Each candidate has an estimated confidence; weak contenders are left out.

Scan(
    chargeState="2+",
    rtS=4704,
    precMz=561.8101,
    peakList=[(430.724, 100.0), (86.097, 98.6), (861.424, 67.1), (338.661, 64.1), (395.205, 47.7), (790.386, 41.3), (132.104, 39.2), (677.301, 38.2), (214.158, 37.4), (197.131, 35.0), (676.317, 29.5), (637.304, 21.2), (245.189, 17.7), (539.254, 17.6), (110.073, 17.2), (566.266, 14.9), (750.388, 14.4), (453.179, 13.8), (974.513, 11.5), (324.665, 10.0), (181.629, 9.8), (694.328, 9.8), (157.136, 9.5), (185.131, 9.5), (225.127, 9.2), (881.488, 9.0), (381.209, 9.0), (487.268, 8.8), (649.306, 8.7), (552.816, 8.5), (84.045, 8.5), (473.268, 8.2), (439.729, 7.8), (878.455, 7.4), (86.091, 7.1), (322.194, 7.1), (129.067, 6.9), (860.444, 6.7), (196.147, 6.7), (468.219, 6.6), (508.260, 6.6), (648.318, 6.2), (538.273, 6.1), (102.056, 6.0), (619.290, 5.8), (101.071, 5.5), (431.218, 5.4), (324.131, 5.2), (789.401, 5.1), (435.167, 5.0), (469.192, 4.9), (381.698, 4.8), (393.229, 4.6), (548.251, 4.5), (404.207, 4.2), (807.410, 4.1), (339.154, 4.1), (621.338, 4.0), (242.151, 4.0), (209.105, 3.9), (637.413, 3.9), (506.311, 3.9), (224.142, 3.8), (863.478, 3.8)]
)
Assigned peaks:
430.724 → b(8)-H2O++
86.097 → immonium L/I
861.424 → b(8)-NH3+
338.661 → b(6)-H2O++
395.205 → b(7)-H2O++
790.386 → b(7)-NH3+
132.104 → y(1)+
677.301 → b(6)-NH3+
214.158 → a(2)+
676.317 → b(6)-H2O+
245.189 → y(2)+
539.254 → b(5)-H2O+
110.073 → immonium H
453.179 → int(EDAH)
974.513 → b(9)-NH3+
694.328 → b(6)+
157.136 → int(IA-CO)
185.131 → int(IA)
225.127 → b(2)-NH3+
881.488 → y(8)+
487.268 → b(9)-H2O++
552.816 → precursor-H2O++
84.045 → immonium E-H2O
439.729 → b(8)++
878.455 → b(8)+
322.194 → int(AHI)
860.444 → b(8)-H2O+
468.219 → b(4)-H2O+
102.056 → immonium E
101.071 → a(1)+
431.218 → b(8)-NH3++
324.131 → int(DAH)
789.401 → b(7)-H2O+
469.192 → b(4)-NH3+
393.229 → int(AHIA)
404.207 → b(7)++
807.410 → b(7)+
339.154 → b(6)-NH3++
242.151 → b(2)+
209.105 → int(AH)
637.413 → y(6)+
224.142 → b(2)-H2O+
863.478 → y(8)-H2O+
Leading candidate: QIEDAHIAIL - almost certain
Formula: C50H83N13O16
Theoretical neutral mass: 1121.6081 Da
Intensity explained: 80%
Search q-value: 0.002
Order not fixed by the main ion series: Q1-I2, E3-D4, A5-H6

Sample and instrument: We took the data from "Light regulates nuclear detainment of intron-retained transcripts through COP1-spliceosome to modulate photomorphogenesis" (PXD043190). The sample derives from Arabidopsis thaliana. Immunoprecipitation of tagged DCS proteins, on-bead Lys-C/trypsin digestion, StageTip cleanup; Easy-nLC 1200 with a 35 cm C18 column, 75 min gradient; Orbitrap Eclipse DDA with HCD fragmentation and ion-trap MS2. Sample details: genotype: DCS2 overexpression (YFP tag); treatment: immunoprecipitation bait DCS2 (YFP tag). The proteins underwent trypsin digestion. Tandem mass spectra were obtained by HCD.